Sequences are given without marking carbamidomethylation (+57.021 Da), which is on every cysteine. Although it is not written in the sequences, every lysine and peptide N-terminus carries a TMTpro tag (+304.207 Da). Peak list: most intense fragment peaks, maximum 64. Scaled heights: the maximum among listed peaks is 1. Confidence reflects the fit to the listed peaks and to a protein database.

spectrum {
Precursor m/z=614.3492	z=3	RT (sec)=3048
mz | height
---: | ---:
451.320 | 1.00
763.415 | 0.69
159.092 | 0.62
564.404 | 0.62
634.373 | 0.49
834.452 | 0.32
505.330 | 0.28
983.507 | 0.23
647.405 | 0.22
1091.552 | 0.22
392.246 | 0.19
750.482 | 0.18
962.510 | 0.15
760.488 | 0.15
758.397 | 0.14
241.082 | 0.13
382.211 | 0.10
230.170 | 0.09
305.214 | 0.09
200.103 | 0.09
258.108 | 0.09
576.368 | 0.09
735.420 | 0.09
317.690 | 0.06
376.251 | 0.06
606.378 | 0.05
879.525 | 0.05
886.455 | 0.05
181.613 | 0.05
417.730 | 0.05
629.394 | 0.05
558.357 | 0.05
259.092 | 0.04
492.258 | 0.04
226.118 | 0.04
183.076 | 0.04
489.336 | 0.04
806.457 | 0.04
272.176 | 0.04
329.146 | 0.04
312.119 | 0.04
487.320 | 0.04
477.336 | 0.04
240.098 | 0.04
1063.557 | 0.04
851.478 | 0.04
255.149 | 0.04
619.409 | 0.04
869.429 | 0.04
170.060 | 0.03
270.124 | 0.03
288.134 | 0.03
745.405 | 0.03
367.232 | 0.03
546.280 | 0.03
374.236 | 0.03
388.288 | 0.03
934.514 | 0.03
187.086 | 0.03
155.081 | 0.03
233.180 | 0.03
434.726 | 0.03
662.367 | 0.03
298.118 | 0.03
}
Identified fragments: y1 +K (451.320), y2 +L (564.404), y3 +W (750.482), y4 +E (879.525), b1 +S (392.246), b2 +L (505.330), b3 +E (634.373), b4 +E (763.415), b5 +A (834.452), b6 +Q (962.510), b7 +E (1091.552), y3-NH3²⁺ (367.232), b2-H2O (487.320), b4-H2O (745.405), a2 (477.336), a3 (606.378), a4 (735.420), a5 (806.457), a6 (934.514), a7 (1063.557), internal AQ (200.103), internal QE-H2O (240.098), internal EE-H2O (241.082), internal QE (258.108), internal EE (259.092), internal EAQ (329.146), W immonium (159.092), cleaved tag (305.214)
Match: SLEEAQEWLK
Estimated confidence: 99%
Lower-ranked matches: none
Elemental formula: C71[13C]14H135N15[15N]4O25
Calculated monoisotopic mass: 1840.0228 Da
Precursor mass error: +1.6 ppm
Explained intensity: 73%
Protein match: Ethylmalonyl-CoA decarboxylase (ECHDC1, Q9NTX5)
Protein's organism: Homo sapiens
Observed mass: 1840.026 Da
Residues whose order the peaks leave open: none

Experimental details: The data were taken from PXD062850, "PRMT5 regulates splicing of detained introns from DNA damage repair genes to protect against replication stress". Sample source (organism): Homo sapiens. The sample: material: Merkel cell carcinoma cells. The enzyme used for digestion was trypsin. The spectra come from Orbitrap Eclipse, and fragmentation was by HCD.